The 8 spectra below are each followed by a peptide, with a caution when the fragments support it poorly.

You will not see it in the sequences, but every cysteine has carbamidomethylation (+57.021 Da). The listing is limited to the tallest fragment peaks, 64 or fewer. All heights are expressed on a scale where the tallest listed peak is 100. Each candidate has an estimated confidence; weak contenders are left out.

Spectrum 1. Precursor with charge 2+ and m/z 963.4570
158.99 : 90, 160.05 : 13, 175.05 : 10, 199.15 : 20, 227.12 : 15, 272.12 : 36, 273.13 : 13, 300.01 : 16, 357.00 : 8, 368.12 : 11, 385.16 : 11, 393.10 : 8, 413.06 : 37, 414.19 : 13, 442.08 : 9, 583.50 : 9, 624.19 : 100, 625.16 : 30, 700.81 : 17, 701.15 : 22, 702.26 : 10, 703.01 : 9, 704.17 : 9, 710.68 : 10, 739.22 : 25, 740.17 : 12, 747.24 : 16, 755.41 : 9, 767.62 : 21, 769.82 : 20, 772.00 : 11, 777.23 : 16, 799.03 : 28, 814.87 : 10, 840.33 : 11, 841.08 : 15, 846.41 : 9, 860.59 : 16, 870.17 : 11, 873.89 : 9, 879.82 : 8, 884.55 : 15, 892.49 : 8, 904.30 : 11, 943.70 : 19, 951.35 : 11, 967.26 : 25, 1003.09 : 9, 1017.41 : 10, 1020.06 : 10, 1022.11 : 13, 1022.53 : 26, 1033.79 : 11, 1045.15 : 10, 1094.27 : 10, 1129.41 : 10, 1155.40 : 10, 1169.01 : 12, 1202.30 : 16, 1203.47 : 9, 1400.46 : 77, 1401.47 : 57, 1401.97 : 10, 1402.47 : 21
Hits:
  LIWIPTGENYN(+0.98)GYNDR: moderate, 75%
  anything else: very low, 25%
Assignments:
| m/z | ion |
|---|---|
| 158.99 | immonium W |
| 175.05 | y1 |
| 199.15 | a2 |
| 227.12 | b2 |
| 272.12 | y2-H2O |
| 385.16 | a3 |
| 413.06 | b3 |
| 414.19 | b3 M+1 |
| 624.19 | y5 |
| 625.16 | y5 M+1 |
| 700.81 | y12^2 |
| 739.22 | y6 |
| 740.17 | y6 M+1 |
| 892.49 | b8-H2O |
| 1202.30 | y10 |
| 1203.47 | y10 M+1 |
| 1400.46 | y12 |
| 1401.47 | y12 M+1 |

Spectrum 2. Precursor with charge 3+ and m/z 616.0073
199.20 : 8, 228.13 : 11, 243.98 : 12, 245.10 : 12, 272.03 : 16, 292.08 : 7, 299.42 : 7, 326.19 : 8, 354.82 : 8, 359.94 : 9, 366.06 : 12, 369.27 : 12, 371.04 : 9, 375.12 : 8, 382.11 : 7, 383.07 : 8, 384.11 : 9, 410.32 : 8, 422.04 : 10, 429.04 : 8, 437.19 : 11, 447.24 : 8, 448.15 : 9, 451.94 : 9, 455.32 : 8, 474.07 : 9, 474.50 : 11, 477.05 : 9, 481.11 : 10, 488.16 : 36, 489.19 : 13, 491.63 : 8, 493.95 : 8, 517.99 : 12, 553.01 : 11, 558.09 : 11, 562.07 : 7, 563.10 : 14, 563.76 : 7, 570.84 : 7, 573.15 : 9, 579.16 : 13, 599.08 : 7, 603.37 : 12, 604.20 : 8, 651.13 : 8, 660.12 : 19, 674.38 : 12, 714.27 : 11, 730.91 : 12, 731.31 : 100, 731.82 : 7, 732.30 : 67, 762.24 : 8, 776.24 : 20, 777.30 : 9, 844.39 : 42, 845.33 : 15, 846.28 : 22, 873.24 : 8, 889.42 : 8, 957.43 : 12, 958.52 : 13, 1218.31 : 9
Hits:
  N(+0.98)GVYQNVLLIGADILSR: high, 90%
Molecular formula: C82H136N22O26; Monoisotopic mass: 1844.9996 Da; Explained intensity: 43%; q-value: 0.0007; From protein: Beta-ketoacyl-[acyl-carrier-protein] synthase III (fabH, Q114K0); Species: Trichodesmium erythraeum
Assignments:
| m/z | ion |
|---|---|
| 243.98 | a3 or y2-H2O |
| 272.03 | b3 |
| 366.06 | y7^2 |
| 375.12 | y3 |
| 488.16 | y4 |
| 489.19 | y4 M+1 |
| 563.10 | b5 |
| 603.37 | y5 |
| 660.12 | b6-NH3 |
| 674.38 | y6 |
| 714.27 | y7-NH3 |
| 731.31 | y7 |
| 776.24 | b7 |
| 777.30 | b7 M+1 |
| 844.39 | y8 |
| 845.33 | y8 M+1 |
| 889.42 | b8 |
| 957.43 | y9 |

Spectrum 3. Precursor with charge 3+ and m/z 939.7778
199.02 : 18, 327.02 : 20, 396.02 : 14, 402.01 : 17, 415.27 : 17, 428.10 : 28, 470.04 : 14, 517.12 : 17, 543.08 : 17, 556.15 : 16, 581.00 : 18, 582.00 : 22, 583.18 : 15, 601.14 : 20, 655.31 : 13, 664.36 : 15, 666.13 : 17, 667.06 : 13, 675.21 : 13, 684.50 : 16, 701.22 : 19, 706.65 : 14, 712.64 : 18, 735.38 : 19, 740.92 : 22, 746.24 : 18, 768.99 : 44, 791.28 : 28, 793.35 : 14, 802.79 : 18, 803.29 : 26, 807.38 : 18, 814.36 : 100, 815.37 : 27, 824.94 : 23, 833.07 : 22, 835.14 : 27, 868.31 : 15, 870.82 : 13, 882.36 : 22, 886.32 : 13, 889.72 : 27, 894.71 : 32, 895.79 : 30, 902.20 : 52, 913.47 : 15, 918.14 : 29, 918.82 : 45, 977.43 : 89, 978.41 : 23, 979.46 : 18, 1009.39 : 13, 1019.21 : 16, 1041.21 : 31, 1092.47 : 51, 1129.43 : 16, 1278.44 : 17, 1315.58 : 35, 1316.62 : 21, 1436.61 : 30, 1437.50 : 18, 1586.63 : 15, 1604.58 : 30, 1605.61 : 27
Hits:
  TPNN(+0.98)GDTVLDGKPAGTGEDYPSIDQVR: high, 90%
  TPN(+0.98)NGDTVLDGKPAGTGEDYPSIDQVR: very low, 10%
The site of the modification is ambiguous.
Molecular formula: C118H185N33O47; Monoisotopic mass: 2816.3101 Da; Explained intensity: 36%; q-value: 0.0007; From protein: Integrin, beta chain-like (Tery_1890, Q114C8); Species: Trichodesmium erythraeum
Assignments, taking the likeliest candidate:
| m/z | ion |
|---|---|
| 199.02 | b2 |
| 428.10 | b4 |
| 517.12 | y4 |
| 701.22 | b7 |
| 803.29 | y15^2 |
| 814.36 | y7 |
| 815.37 | y7 M+1 |
| 913.47 | b9 |
| 977.43 | y8 |
| 978.41 | y8 M+1 |
| 1009.39 | y19^2 |
| 1092.47 | y9 |
| 1278.44 | y11 |
| 1436.61 | y13 |
| 1437.50 | y13 M+1 |
| 1604.58 | y15 |
| 1605.61 | y15 M+1 |

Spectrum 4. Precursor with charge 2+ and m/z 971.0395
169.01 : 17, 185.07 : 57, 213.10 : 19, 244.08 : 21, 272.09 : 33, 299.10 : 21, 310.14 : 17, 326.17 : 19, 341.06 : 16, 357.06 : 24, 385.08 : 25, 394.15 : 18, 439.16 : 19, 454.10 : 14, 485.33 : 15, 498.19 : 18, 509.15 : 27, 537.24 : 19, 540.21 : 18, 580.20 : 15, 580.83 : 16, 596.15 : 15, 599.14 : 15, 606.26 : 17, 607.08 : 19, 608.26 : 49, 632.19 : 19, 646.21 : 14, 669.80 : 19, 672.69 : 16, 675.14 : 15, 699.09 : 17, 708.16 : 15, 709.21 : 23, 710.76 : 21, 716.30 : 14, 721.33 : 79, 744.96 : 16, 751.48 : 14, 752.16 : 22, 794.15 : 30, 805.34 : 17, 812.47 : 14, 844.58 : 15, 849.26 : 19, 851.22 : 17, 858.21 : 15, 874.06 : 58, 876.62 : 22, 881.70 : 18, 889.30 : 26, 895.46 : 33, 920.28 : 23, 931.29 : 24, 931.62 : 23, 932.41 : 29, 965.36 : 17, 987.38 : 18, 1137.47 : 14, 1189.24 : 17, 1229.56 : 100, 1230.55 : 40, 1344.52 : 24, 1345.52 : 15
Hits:
  LVN(+0.98)GVLDPSNPILANIYK: high, 95%
Molecular formula: C89H145N21O27; Monoisotopic mass: 1940.0619 Da; Explained intensity: 32%; From protein: 3-dehydroquinate synthase (Tery_2977, Q110D9); Species: Trichodesmium erythraeum
Assignments:
| m/z | ion |
|---|---|
| 185.07 | a2 |
| 213.10 | b2 |
| 310.14 | y2 or b3-H2O |
| 357.06 | a4 |
| 385.08 | b4 |
| 537.24 | y4 |
| 580.20 | b6-NH3 |
| 608.26 | y5 |
| 721.33 | y6 |
| 1229.56 | y11 |
| 1230.55 | y11 M+1 |
| 1344.52 | y12 |
| 1345.52 | y12 M+1 |

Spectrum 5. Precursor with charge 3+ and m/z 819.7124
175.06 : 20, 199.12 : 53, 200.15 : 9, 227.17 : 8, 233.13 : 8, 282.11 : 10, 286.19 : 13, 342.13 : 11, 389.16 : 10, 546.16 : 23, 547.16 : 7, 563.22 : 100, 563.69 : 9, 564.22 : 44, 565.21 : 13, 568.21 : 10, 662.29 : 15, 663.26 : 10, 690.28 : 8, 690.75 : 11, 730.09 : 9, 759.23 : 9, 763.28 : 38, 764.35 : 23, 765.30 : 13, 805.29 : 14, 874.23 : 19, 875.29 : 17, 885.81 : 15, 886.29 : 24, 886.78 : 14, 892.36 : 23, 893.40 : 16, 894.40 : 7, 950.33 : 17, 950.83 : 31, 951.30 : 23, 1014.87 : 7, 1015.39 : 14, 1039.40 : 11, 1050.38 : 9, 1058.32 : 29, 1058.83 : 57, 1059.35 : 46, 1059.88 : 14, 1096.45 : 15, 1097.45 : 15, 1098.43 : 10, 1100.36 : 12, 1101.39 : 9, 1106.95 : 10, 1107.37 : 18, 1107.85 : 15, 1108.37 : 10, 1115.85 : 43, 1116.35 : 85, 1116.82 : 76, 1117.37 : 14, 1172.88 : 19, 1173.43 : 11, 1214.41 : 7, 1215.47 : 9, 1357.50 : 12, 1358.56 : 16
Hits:
  LLDSEEYLDNFGFETVPYQR with a sodium ion in place of a proton (+21.982 Da); the site is not settled: high, 90%
From protein: Phycobilisome linker polypeptide (Tery_3909, Q10XT2); Species: Trichodesmium erythraeum
Assignments:
| m/z | ion |
|---|---|
| 175.06 | y1 |
| 199.12 | a2 |
| 227.17 | b2 |
| 282.11 | y4^2 |
| 342.13 | b3 |
| 546.16 | y4-NH3 |
| 547.16 | y4-NH3 M+1 |
| 563.22 | y4 |
| 662.29 | y5 |
| 763.28 | y6 |
| 764.35 | y6 M+1 |
| 886.29 | y14^2 |
| 892.36 | y7 |
| 893.40 | y7 M+1 |
| 950.83 | y15^2 |
| 1015.39 | y16^2 |
| 1039.40 | y8 |
| 1058.83 | y17^2 |
| 1096.45 | y9 |
| 1100.36 | b9 |
| 1101.39 | b9 M+1 |
| 1106.95 | y18-H2O^2 |
| 1116.35 | y18^2 |
| 1172.88 | y19^2 |
| 1214.41 | b10 |
| 1357.50 | y11 |

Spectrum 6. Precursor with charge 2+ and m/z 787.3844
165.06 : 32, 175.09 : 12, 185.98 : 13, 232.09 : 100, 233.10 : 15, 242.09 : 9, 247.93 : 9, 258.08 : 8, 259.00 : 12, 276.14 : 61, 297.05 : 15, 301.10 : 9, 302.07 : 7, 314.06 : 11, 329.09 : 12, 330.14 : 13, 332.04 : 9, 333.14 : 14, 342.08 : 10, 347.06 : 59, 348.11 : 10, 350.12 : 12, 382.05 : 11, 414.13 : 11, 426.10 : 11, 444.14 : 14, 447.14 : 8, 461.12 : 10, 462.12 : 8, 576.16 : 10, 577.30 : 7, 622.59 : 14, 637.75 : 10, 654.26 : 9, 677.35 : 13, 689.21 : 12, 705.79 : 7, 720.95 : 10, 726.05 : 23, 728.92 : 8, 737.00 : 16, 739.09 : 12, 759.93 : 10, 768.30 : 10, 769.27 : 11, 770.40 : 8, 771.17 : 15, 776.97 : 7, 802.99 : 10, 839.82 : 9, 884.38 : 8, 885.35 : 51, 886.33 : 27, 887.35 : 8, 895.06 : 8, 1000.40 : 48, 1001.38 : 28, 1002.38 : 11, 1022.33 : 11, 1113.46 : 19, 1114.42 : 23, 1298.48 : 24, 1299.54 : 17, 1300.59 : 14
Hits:
  FQGQIDVPLNDN(+0.98)GR: very high, 98%
Molecular formula: C67H104N20O24; Monoisotopic mass: 1572.7532 Da; Explained intensity: 55%; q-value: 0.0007; From protein: Phosphoglycerate mutase (Tery_2181, Q113B2); Species: Trichodesmium erythraeum
Assignments:
| m/z | ion |
|---|---|
| 175.09 | y1 |
| 232.09 | y2 |
| 258.08 | b2-H2O |
| 259.00 | b2-NH3 |
| 276.14 | b2 |
| 329.09 | y3-H2O |
| 330.14 | y3-NH3 |
| 333.14 | b3 |
| 347.06 | y3 |
| 444.14 | b4-NH3 or y4-H2O |
| 461.12 | b4 |
| 462.12 | y4 |
| 576.16 | y5 |
| 689.21 | y6 or b6 |
| 768.30 | y7-H2O |
| 769.27 | y7-NH3 |
| 885.35 | y8 |
| 886.33 | y8 M+1 |
| 1000.40 | y9 |
| 1001.38 | y9 M+1 |
| 1113.46 | y10 |
| 1298.48 | y12 |
| 1299.54 | y12 M+1 |

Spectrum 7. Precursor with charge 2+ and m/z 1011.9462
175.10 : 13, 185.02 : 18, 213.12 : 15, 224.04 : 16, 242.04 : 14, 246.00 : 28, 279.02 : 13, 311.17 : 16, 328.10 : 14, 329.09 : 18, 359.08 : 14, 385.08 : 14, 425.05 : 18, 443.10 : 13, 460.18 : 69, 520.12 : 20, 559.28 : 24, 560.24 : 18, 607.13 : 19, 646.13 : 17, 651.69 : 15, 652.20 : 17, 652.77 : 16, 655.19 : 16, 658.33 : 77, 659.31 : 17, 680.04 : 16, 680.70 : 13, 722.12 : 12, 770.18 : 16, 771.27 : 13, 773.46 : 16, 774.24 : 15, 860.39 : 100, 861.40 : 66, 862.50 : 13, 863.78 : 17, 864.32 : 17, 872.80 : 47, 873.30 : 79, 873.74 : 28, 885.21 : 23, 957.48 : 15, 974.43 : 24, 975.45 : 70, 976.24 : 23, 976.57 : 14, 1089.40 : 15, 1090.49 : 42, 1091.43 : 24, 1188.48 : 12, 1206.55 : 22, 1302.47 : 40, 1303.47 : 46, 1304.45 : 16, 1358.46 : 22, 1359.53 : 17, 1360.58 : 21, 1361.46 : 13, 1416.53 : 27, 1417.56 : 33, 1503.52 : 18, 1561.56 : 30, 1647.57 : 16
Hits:
  YDPSGSGGPDDN(+0.98)SDVVTIAR: high, 95%
Molecular formula: C83H127N23O36; Monoisotopic mass: 2021.8814 Da; Explained intensity: 56%; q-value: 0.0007; From protein: Hemolysin-type calcium-binding region (Tery_1355, Q116A6); Species: Trichodesmium erythraeum
Assignments:
| m/z | ion |
|---|---|
| 175.10 | y1 |
| 246.00 | y2 |
| 279.02 | b2 |
| 359.08 | y3 |
| 443.10 | y4-NH3 |
| 460.18 | y4 |
| 520.12 | b5 |
| 559.28 | y5 |
| 607.13 | b6 |
| 646.13 | b7-H2O |
| 652.20 | y12^2 |
| 658.33 | y6 |
| 659.31 | y6 M+1 |
| 680.70 | y13^2 |
| 773.46 | y7 |
| 860.39 | y8 |
| 861.40 | y8 M+1 |
| 873.30 | y18^2 |
| 957.48 | y9-H2O |
| 975.45 | y9 |
| 1090.49 | y10 |
| 1091.43 | y10 M+1 |
| 1188.48 | y11-NH3 |
| 1302.47 | y12 |
| 1359.53 | y13 |
| 1416.53 | y14 |
| 1503.52 | y15 |
| 1647.57 | y17 or b17-NH3 |

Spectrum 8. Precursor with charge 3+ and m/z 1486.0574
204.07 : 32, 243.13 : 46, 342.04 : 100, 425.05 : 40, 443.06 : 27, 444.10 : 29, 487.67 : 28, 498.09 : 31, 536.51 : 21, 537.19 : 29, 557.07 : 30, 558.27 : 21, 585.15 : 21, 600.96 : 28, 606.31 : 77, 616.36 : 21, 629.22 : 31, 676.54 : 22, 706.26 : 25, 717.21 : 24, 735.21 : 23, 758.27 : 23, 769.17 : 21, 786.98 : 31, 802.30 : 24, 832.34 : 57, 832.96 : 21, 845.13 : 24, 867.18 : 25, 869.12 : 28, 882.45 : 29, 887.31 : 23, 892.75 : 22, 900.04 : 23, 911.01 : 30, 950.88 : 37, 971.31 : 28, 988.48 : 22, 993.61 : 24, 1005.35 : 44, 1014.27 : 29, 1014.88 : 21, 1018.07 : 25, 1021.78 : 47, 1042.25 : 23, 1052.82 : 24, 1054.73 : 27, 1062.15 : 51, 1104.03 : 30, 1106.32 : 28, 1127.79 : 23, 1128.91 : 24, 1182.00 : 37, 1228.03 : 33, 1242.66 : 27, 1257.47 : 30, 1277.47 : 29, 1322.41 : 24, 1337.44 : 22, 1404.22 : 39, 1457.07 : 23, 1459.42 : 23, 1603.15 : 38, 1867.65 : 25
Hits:
  NQVTEGEYPVQQATYNDANGEYSLMLLNTPPGKPPIYNTK at M+1: high, 85%
  anything else: very low, 15%
Molecular formula: C197H300N50O66S; Monoisotopic mass: 4454.1376 Da; Explained intensity: 27%; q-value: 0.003; From protein: Lipoprotein (Tery_0260, Q119T0); Species: Trichodesmium erythraeum
Assignments:
| m/z | ion |
|---|---|
| 243.13 | b2 |
| 342.04 | b3 |
| 425.05 | b4-H2O |
| 443.06 | b4 |
| 606.31 | y11^2 |
| 629.22 | b6 |
| 717.21 | y6-H2O |
| 735.21 | y6 |
| 758.27 | b7 |
| 832.34 | y7 |
| 892.75 | y16^2 |
| 1062.15 | b19^2 |

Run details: Sample: Trichodesmium erythraeum IMS101. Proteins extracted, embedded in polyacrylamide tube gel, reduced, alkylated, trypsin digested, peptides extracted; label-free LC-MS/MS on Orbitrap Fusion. Digested with trypsin. Recorded on Orbitrap Fusion. Expect fragment mass errors of up to 0.5 m/z.